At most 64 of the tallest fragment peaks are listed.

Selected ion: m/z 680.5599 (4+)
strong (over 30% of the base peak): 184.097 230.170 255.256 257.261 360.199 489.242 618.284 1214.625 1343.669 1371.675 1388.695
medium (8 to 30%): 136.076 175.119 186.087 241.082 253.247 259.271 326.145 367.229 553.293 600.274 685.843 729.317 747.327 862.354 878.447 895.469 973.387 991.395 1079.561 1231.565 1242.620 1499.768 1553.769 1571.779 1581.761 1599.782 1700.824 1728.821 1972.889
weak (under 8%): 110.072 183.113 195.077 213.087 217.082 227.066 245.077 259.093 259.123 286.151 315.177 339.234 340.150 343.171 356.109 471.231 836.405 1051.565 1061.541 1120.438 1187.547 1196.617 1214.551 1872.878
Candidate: (tmt)-HGEWRPSYEK(succ)EEDEEEGQR (90%)
Modified residues: a TMT 6/10/11-plex tag on the N-terminus and succinylation on K10
Mass error: +4.0 ppm
Order not fixed by the main ion series: G2-E3, W4-R5, P6-S7, G17-Q18
Identified fragments:
175.119,y1
360.199,y3
489.242,y4
618.284,y5
747.327,y6
862.354,y7
991.395,y8
1120.438,y9
367.229,b1
553.293,b3
895.469,b5
1079.561,b7
1242.620,b8
1371.675,b9
1599.782,b10
1728.821,b11
1972.889,b13
286.151,y2-NH3
343.171,y3-NH3
471.231,y4-H2O
600.274,y5-H2O
729.317,y6-H2O
973.387,y8-H2O
878.447,b5-NH3
1061.541,b7-H2O
1581.761,b10-H2O
339.234,a1
1051.565,a7
1214.625,a8
1343.669,a9
1571.779,a10
1700.824,a11
186.087,GQ internal
217.082,ED-CO internal
227.066,ED-H2O internal
241.082,EE-H2O internal
245.077,ED internal
259.093,EE internal
110.072,H immonium
136.076,Y immonium
230.170,intact tag

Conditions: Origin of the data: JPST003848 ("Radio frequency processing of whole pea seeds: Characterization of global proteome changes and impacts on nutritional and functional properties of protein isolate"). Sample species: Lathyrus oleraceus subsp. oleraceus. Experimental condition: material: seed protein isolate. Protein digestion was performed with trypsin. The spectra were recorded on Q Exactive.